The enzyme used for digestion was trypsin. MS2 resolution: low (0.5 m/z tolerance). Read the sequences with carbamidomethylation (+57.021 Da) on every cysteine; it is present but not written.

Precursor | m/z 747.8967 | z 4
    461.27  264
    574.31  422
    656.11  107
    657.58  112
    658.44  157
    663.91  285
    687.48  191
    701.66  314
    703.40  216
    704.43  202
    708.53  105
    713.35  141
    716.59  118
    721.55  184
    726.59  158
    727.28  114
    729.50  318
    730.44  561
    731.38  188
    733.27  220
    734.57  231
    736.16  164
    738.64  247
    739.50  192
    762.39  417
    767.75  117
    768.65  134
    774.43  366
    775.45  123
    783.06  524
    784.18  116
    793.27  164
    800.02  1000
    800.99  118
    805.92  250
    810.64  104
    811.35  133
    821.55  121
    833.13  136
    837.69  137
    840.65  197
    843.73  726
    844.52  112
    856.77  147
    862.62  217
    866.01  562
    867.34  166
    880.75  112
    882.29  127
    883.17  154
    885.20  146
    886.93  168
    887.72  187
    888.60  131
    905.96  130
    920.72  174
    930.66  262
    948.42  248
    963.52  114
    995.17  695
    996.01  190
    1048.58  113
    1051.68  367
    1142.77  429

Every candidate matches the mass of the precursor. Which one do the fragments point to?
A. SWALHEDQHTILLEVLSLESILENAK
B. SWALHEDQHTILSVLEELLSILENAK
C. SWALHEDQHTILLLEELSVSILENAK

The answer is B.

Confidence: very strong
Ions assigned:
- 461.27: y(4)+
- 574.31: y(5)+
- 687.48: y(6)+
- 701.66: b(18)+++
- 716.59: b(12)++
- 736.16: y(13)++
- 774.43: y(7)+
- 775.45: y(7)+ M+1
- 843.73: b(22)+++
- 866.01: b(15)++
- 887.72: y(8)+
- 888.60: y(8)+ M+1
- 930.66: b(16)++
- 995.17: b(17)++
- 1051.68: b(18)++
- 1142.77: b(20)-H2O++